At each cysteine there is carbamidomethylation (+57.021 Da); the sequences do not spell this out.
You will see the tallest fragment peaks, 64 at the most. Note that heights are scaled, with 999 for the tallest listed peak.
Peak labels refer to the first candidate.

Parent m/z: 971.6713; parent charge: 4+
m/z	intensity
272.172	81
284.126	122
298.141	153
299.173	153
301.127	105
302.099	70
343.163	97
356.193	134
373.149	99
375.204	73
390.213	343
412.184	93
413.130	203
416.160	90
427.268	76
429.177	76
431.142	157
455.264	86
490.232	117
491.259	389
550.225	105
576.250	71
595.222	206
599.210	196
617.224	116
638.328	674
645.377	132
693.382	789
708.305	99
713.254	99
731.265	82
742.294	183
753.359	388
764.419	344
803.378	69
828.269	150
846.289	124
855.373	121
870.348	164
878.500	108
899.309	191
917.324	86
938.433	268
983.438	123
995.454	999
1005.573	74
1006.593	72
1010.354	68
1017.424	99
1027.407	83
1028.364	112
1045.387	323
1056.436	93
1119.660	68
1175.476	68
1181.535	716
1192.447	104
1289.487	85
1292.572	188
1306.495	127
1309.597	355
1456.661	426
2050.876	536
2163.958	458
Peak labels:
  390.213 y4
  491.259 y5
  638.328 y6
  753.359 y7
  938.433 y9
  995.454 y10
  1181.535 y11
  1309.597 y12
  1456.661 y13
  2050.876 y19
  2163.958 y20
  302.099 b3
  431.142 b4
  617.224 b5
  731.265 b6
  846.289 b7
  917.324 b8
  1045.387 b9
  1192.447 b10
  1306.495 b11
  1292.572 y12-NH3
  1017.424 y19-NH3^2
  413.130 b4-H2O
  599.210 b5-H2O
  713.254 b6-H2O
  899.309 b8-H2O
  1028.364 b9-NH3
  343.163 int. NLD
  373.149 int. GEW
  375.204 int. FNL
  416.160 int. WND
  490.232 int. FNLD
Proposed peptide: EDGEWNDAQFNLDSVLGNNDGHFQWGGQDFTGSAR
How sure: 99%
Lower-ranked matches: n/a
Modified residues: none; Molecular formula: C167H231N49O60; Calculated monoisotopic mass: 3882.6531 Da; Mass error: +0.8 ppm; Share of listed intensity explained: 66%; Bonds covered: 20 of 34; Taxon: Sordaria macrospora; Neutral mass: 3882.656 Da

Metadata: The origin of the sample is Sordaria macrospora. Conditions of this sample: material: mycelium, biotin affinity-enriched proteins; medium: Biomalt maize medium. Protease for the digest: trypsin. Instrument: Q Exactive HF. Fragment m/z values are singly charged equivalents where a charge could be assigned, and as recorded otherwise.